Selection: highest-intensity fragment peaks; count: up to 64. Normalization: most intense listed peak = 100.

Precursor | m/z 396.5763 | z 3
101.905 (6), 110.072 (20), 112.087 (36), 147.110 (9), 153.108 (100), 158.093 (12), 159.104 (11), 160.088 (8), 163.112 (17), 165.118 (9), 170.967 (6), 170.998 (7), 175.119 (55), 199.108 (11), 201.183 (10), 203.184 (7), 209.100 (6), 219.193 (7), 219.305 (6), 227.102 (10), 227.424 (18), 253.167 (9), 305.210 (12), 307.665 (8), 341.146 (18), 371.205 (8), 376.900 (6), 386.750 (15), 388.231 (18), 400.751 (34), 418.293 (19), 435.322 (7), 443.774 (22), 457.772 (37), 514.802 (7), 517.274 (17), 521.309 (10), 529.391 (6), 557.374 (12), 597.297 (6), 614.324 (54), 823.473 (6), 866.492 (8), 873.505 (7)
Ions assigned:
175.119,y1
388.231,y3
517.274,y4
614.324,y5
307.665,y5++
418.293,b1
400.751,b4++
457.772,b5++
158.093,y1-NH3
371.205,y3-NH3
597.297,y5-NH3
557.374,b2-NH3
341.146,int(PEN)
112.087,imm R-NH3
305.210,whole tag
Putative peptide: [iTRAQ8plex]-LRPENVR [0.99]
Mods: an iTRAQ 8-plex tag on the N-terminus
Chemical formula: C44[13C]7H90N17[15N]O14
Calculated monoisotopic mass: 1186.7089 Da
Matched intensity: 48%
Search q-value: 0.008
Source protein: Insulin-degrading enzyme (IDE, A0A452EWG8)
Position in protein: 471-477
Protein's organism: Capra hircus
Neutral mass: 1186.707 Da
Stretches of unproven order: none

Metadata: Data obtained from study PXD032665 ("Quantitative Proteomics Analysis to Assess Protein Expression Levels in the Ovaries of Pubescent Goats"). Sample: Capra hircus. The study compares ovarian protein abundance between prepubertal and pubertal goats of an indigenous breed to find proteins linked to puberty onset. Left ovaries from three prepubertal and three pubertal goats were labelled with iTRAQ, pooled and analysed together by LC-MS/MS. Recorded for this sample: strain: Anhui white goat; material: ovary; itraq mix: prepubertal and pubertal ovaries. Proteins were subjected to digestion with trypsin. Mass spectrometer: Q Exactive HF.